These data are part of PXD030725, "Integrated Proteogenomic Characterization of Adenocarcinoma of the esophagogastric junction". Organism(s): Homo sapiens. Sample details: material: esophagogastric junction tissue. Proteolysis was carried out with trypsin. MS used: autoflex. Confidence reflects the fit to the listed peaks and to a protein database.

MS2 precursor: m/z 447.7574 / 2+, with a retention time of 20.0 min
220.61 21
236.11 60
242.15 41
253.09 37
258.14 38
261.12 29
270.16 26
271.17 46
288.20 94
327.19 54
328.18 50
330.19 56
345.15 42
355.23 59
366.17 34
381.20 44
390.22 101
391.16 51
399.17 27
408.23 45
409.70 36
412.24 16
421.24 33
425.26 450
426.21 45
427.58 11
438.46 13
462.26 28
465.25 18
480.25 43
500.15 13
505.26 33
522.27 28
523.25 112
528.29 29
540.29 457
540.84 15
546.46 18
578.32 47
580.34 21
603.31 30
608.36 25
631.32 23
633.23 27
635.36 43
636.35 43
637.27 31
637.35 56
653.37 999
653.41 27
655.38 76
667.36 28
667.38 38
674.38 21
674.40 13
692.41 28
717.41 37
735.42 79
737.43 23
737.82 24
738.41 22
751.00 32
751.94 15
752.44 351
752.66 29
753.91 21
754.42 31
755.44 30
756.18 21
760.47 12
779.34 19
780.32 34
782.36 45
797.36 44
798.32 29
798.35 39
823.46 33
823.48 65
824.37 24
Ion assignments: 288.20 -> y2+, 425.26 -> y3+, 540.29 -> y4+, 653.37 -> y5+, 327.19 -> y5++, 752.44 -> y6+, 823.48 -> y7+, 412.24 -> y7++, 242.15 -> b3+, 355.23 -> b4+, 271.17 -> y2-NH3+, 408.23 -> y3-NH3+, 522.27 -> y4-H2O+, 523.25 -> y4-NH3+, 635.36 -> y5-H2O+, 636.35 -> y5-NH3+, 735.42 -> y6-NH3+, 328.18 -> VLD internal, 366.17 -> LDH internal
Proposed sequence: AAVLDHLR (99%)
Modifications: none | Chemical formula: C39H67N13O11 | Mass error: -9.0 ppm | Bond coverage: 6 of 7 | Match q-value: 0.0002 | Protein's organism: Homo sapiens